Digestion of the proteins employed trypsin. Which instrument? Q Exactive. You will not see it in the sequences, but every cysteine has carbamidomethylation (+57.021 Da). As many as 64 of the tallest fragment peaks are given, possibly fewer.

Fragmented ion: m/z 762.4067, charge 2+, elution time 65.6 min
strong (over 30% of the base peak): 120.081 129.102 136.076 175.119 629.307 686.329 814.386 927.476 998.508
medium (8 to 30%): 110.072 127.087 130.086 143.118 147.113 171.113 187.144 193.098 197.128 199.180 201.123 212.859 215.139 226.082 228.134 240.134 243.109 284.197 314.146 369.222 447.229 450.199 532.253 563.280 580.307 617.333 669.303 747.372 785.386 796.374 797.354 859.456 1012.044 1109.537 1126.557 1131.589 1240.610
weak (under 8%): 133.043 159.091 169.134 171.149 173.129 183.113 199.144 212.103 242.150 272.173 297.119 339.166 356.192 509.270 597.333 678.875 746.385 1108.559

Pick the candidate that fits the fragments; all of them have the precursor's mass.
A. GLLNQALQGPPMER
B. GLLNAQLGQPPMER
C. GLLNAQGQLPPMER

GLLNQALQGPPMER (A). Compare the matched b and y ions: 12 for A, 10 for B and 9 for C.

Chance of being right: 99%
Fragment assignments:
| m/z | ion |
|---|---|
| 143.12 | a2 |
| 171.11 | b2 |
| 175.12 | y1 |
| 228.13 | int. LN |
| 242.15 | int. LQ |
| 243.11 | int. NQ |
| 284.20 | b3 |
| 314.15 | int. NQA |
| 356.19 | int. LNQ |
| 509.27 | b5-NH3 |
| 532.25 | y4 |
| 580.31 | b6-NH3 |
| 597.33 | b6 |
| 629.31 | y5 |
| 669.30 | y6-NH3 |
| 686.33 | y6 |
| 796.37 | y7-H2O |
| 797.35 | y7-NH3 |
| 814.39 | y7 |
| 927.48 | y8 |
| 998.51 | y9 |
| 1108.56 | y10-H2O |
| 1109.54 | y10-NH3 |
| 1126.56 | y10 |
| 1240.61 | y11 |